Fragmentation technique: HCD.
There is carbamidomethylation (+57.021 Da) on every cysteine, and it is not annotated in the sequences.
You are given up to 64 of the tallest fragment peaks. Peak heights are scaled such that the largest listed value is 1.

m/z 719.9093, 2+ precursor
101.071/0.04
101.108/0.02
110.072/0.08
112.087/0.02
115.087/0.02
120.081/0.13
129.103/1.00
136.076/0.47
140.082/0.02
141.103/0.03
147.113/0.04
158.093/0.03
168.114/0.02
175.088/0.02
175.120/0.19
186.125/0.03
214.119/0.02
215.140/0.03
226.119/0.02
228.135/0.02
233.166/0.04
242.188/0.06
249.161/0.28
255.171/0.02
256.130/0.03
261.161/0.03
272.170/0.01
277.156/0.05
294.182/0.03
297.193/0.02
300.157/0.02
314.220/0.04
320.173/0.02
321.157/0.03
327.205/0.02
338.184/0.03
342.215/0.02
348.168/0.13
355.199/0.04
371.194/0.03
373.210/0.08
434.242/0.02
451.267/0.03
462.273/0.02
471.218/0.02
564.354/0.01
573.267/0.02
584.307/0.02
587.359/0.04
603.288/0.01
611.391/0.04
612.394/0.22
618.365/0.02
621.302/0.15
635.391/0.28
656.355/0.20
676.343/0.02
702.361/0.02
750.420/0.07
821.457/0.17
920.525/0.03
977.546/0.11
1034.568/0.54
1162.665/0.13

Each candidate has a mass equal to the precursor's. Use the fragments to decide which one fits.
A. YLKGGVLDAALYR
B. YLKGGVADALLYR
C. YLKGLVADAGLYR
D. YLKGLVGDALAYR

Answer: B
Ion types: b and y; matched: 11 for A, 14 for B, 8 for C and 7 for D.

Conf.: 0.99
Annotation: imm(K) 101.108; imm(R-NH3) 112.087; imm(Y) 136.076; y(1)-NH3 158.093; y(1) 175.120; internal-KG 186.125; internal-GGV 214.119; internal-GVA 228.135; internal-LK 242.188; a(2) 249.161; b(2) 277.156; internal-DAL 300.157; y(2)-H2O 320.173; y(2)-NH3 321.157; y(2) 338.184; internal-KGGV 342.215; internal-ADAL 371.194; y(3)-NH3 434.242; y(3) 451.267; b(4) 462.273; y(4) 564.354; b(6) 618.365; y(5) 635.391; y(6) 750.420; y(7) 821.457; y(8) 920.525; y(9) 977.546; y(10) 1034.568; y(11) 1162.665